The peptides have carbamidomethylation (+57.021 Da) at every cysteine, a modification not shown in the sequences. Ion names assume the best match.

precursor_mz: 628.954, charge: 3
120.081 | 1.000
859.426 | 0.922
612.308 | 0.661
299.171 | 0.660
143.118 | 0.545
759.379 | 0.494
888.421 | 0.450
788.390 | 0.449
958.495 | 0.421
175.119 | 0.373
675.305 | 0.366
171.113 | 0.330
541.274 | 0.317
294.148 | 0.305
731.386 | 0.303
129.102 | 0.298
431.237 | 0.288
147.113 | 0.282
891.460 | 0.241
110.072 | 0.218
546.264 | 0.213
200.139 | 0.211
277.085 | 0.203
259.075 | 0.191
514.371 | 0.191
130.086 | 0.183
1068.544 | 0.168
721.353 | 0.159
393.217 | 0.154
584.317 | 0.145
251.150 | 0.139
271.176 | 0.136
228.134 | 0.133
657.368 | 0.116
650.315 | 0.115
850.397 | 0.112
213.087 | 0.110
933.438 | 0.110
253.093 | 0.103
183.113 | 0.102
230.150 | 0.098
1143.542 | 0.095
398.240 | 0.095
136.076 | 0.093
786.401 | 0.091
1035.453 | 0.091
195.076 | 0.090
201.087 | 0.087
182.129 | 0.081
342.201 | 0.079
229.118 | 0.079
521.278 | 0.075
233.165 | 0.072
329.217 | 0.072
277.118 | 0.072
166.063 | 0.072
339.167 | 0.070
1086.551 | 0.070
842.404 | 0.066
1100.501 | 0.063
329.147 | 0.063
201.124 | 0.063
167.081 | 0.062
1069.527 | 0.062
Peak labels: 147.11 = y1 +K, 294.15 = y2 +M(ox), 393.22 = y3 +V, 521.28 = y4 +Q, 650.32 = y5 +E, 721.35 = y6 +A, 850.40 = y7 +E, 541.27 = b5, 612.31 = b6 +A, 759.38 = b7 +F, 888.42 = b8 +E, 1035.45 = b9 +M(ox), 129.10 = y1-H2O, 130.09 = y1-NH3, 230.15 = y2-CH4SO, 277.12 = y2-NH3, 329.22 = y3-CH4SO, 786.40 = y7-CH4SO, 933.44 = y8-CH4SO, 1100.50 = b10-CH4SO, 584.32 = a6, 731.39 = a7, 329.15 = internal-AEQ, 120.08 = imm(F)
Candidates, best first:
* RPASEAFEM(ox)EAEQVM(ox)K - 0.99
Molecular formula: C78H125N21O29S2
Calculated monoisotopic mass: 1883.8393 Da
Intensity explained: 41%
Bond coverage: 11 of 15
Protein: CD2 antigen cytoplasmic tail-binding protein 2 homolog (LOC118274300, A0A2H1VR29)
Location: 4-19
Observed mass: 1883.840 Da

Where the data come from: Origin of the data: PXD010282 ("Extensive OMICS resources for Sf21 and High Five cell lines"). Organisms in this study: Spodoptera frugiperda and Trichoplusia ni. Experimental condition: strain: Sf21; material: cells; extract: tryptic peptides, high pH reversed-phase prefractionated; method: MaxQuant Andromeda peak list, HCD FTMS. The protease here was trypsin. Fragment m/z values are singly charged equivalents where a charge could be assigned, and as recorded otherwise.